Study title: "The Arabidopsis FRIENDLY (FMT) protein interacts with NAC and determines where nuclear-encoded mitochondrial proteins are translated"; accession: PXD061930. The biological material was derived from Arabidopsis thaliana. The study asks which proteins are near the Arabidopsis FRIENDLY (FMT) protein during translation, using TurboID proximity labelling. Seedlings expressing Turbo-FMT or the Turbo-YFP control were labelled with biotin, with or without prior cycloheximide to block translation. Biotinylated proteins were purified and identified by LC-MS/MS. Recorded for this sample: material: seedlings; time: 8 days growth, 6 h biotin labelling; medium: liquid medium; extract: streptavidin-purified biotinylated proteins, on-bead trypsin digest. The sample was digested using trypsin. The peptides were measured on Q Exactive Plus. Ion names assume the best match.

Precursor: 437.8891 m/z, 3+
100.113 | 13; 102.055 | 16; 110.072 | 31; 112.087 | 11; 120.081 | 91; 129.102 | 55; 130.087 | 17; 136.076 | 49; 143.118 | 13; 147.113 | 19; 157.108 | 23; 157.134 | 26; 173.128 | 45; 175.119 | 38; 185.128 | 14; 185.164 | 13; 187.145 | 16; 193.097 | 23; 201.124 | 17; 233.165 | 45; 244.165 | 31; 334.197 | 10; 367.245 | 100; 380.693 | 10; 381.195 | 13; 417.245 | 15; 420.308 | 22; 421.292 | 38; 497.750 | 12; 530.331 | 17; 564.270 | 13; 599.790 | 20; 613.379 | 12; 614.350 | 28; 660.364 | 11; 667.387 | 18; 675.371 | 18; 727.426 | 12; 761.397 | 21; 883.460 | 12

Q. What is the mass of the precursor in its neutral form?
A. With 1.00728 as the proton mass, (m/z − 1.00728) × 3 = 1310.645 Da.

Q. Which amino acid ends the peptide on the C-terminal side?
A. R = arginine.

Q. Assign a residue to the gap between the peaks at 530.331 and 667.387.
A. It works out to 137.056, which fits histidine (H) (residue mass 137.059).

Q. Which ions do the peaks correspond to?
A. y1 175.119, imm. H 110.072, a2 157.134, y1-H2O 157.108, y10++ 599.790, y5 667.387, y4 530.331, imm. E 102.055, y3 417.245, b2 185.128, y9++ 564.270, y8-H2O++ 497.750, y7 883.460, imm. R-NH3 112.087, y5++ 334.197

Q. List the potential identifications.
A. IADESEHLLER (prob. 99%)